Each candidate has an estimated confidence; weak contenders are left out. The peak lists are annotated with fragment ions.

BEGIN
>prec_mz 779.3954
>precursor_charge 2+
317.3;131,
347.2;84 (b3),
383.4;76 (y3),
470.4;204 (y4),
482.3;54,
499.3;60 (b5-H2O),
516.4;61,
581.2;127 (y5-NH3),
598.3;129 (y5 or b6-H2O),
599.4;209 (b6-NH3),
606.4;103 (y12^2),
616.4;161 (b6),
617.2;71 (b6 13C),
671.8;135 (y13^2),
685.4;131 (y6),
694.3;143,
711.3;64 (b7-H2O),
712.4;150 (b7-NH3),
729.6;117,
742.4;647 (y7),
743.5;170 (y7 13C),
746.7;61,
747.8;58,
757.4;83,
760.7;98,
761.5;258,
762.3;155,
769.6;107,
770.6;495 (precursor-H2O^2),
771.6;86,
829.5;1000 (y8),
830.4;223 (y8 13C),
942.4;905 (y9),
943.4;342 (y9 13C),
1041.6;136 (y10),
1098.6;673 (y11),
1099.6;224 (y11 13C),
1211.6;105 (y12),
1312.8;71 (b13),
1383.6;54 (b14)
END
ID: TNMIGVISGSQSHAR (0.99)
Modified residues: none
Formula: C63H108N22O22S
Theoretical neutral mass: 1556.7729 Da
Mass error: +2.1 ppm
Cleavages seen: 12 of 14
Precursor neutral mass: 1556.776 Da

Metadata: The study's record names Bathymodiolus thermophilus and Bathymodiolus azoricus. Proteins were proteolysed with trypsin. MS2 resolution: low (0.5 m/z tolerance).